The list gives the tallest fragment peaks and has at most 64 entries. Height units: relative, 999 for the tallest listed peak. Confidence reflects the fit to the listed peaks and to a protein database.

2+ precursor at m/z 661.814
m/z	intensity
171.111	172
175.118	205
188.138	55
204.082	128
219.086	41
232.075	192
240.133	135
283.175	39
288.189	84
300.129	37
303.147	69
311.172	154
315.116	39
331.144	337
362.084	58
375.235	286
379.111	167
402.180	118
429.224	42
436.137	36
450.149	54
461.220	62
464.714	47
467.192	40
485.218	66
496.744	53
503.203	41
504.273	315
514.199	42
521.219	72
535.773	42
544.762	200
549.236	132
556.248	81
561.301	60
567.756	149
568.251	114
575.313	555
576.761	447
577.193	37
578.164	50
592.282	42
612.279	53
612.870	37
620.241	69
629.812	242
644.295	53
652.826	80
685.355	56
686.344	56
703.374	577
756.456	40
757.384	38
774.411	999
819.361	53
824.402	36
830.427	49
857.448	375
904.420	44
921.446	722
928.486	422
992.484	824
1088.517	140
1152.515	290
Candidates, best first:
#1 GLC[Carbamidomethyl]AM[Oxidation]AQAESLR (99%)
Mods: carbamidomethylation on C3 and oxidation on M5
Elemental formula: C52H91N17O19S2
Bonds covered: 9 of 11
Protein match: 40S ribosomal protein S3 (RPS3, S8EZS1)
Location: 117-128
Organism: Toxoplasma gondii
Fragment annotation: b2 171.111, y1 175.118, int C[Carbamidomethyl]A-CO 204.082, int C[Carbamidomethyl]A 232.075, a3 303.147, b3 331.144, y3 375.235, int C[Carbamidomethyl]AM[Oxidation] 379.111, b4 402.180, int C[Carbamidomethyl]AM[Oxidation]A 450.149, y8++ 461.220, b5-CH4SO 485.218, y9++ 496.744, y4 504.273, y10-CH4SO++ 544.762, y10-H2O++ 567.756, y10-NH3++ 568.251, y5 575.313, y10++ 576.761, p-CH4SO++ 629.812, y6-H2O 685.355, y6-NH3 686.344, y6 703.374, y7-NH3 757.384, y7 774.411, y8-CH4SO 857.448, y8-NH3 904.420, y8 921.446, y9-CH4SO 928.486, y9 992.484, y10-CH4SO 1088.517, y10 1152.515

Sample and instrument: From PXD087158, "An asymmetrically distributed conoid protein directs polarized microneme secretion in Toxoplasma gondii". Organism(s): Toxoplasma gondii ME49. Biotinylated proteins enriched on streptavidin magnetic beads, separated by SDS-PAGE, in-gel reduced, alkylated and trypsin-digested; peptides analysed by LC-MS/MS on Orbitrap Astral and Orbitrap Eclipse. Conditions of this sample: extract: streptavidin enrichment of biotinylated proteins, in-gel tryptic digest. For digestion, trypsin was used.